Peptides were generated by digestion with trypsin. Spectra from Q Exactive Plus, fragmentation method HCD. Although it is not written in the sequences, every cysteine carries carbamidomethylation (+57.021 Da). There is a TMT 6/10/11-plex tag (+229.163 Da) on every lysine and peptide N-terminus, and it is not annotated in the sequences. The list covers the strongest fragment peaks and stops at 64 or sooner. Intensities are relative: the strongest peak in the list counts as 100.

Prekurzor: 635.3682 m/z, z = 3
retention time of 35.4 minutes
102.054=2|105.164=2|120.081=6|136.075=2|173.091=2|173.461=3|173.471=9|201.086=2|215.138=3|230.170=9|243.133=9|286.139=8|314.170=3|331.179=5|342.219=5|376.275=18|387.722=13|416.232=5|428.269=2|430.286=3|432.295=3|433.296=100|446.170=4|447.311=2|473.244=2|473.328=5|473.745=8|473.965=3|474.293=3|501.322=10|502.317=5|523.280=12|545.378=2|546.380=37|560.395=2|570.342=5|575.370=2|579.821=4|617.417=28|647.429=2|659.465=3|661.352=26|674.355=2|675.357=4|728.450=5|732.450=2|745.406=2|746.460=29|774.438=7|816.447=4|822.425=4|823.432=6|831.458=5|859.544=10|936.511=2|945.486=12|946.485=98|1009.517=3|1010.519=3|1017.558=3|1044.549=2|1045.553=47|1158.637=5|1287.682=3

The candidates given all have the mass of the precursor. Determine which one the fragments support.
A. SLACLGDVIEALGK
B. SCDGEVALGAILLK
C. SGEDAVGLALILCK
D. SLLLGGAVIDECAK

A fits best.

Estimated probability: 0.99
Fragment annotation: y1 = 376.28 | y2 = 433.30 | y3 = 546.38 | y4 = 617.42 | y5 = 746.46 | y6 = 859.54 | b2 = 430.29 | b3 = 501.32 | b4 = 661.35 | b5 = 774.44 | b6 = 831.46 | b7 = 946.49 | b8 = 1045.55 | b9 = 1158.64 | b10 = 1287.68 | y5-H2O = 728.45 | a3 = 473.33 | a8 = 1017.56 | EA-CO internal = 173.09 | EA internal = 201.09 | IE-CO internal = 215.14 | IE internal = 243.13 | LGD internal = 286.14 | IEA internal = 314.17 | CLGD internal = 446.17 | Imm-E = 102.05 | tag ion = 230.17